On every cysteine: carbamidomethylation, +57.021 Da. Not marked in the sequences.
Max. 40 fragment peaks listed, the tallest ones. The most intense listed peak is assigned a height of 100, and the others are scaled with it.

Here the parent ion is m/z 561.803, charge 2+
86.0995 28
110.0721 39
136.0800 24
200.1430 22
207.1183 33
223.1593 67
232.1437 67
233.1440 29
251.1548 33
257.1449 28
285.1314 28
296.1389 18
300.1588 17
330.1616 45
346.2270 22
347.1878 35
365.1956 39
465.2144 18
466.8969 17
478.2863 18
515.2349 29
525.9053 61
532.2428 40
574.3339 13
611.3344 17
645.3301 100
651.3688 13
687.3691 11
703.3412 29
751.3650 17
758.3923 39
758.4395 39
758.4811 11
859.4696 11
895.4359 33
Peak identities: 232.1437 -> y2, 532.2428 -> y5, 645.3301 -> y6, 365.1956 -> b3, 478.2863 -> b4, 347.1878 -> b3-18, 574.3339 -> b5-17, 758.4395 -> b7-18, 200.1430 -> a2, 86.0995 -> Imm-L/I, 110.0721 -> Imm-H
Plausible peptides:
* NLHILQGDGR | fairly high
Monoisotopic mass: 1121.5942 Da; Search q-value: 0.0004; From protein: tRNA (guanine-N(7)-)-methyltransferase (trmB, O25443); Organism: Helicobacter pylori; Neutral mass: 1121.591 Da; Stretches of unproven order: N1-H3, Q6-D8, G9-R10

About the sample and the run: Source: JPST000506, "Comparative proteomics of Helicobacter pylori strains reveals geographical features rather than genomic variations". Proteolysis was carried out with trypsin.